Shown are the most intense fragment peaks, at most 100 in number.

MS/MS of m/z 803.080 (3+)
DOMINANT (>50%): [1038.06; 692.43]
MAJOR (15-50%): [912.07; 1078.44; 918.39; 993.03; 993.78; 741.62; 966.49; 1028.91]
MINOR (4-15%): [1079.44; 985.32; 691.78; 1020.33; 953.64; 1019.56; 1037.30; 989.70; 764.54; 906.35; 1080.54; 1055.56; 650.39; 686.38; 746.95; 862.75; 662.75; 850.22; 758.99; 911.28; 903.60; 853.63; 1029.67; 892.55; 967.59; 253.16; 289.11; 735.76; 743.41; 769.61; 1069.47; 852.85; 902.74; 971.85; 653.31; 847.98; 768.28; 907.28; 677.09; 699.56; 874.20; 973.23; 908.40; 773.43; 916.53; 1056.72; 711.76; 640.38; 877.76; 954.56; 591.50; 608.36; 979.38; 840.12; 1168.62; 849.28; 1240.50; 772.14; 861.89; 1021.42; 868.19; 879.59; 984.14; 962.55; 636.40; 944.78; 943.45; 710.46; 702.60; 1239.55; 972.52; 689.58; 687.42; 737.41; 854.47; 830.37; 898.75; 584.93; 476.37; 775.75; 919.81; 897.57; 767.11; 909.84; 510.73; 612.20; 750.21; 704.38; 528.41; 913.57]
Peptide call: DAFPAAHVNGC(+57.02)VLYNKGKIVYA, 0.99
PTMs: carbamidomethylation on C11; Calculated monoisotopic mass: 2406.2154 Da; Intensity explained: 27%; Bonds covered: 8 of 21; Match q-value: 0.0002; Protein: Uncharacterized hydrolase C25B8.12c (SPAC25B8.12c, Q9UTA6); Species: Schizosaccharomyces pombe
Explained peaks: 692.43 is y19+++ or b7-H2O+; 1078.44 is b20++; 918.39 is y16++; 953.64 is y17++; 1019.56 is b19-H2O++; 906.35 is b9-NH3+; 1055.56 is y9+; 650.39 is y6+; 892.55 is y8+; 253.16 is y2+; 907.28 is b9-NH3+ isotope; 1056.72 is y9+ isotope; 1168.62 is y10+; 710.46 is b7+; 1239.55 is b12+

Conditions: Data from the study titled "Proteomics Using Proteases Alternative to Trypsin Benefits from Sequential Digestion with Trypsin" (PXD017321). organism=Schizosaccharomyces pombe OY26. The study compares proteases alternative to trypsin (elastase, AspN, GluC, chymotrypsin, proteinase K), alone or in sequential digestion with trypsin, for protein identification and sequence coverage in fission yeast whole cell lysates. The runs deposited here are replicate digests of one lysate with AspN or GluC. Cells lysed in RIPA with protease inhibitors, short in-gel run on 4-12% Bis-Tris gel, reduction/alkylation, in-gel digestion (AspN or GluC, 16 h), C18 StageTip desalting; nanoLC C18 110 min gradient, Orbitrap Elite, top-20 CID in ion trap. Recorded for this sample: strain: oy26; material: whole cell lysate; extract: in-gel digest with AspN. Protein digestion was performed with Asp-N. These are CID spectra acquired on LTQ Orbitrap Elite. MS2 resolution: low (0.5 m/z tolerance).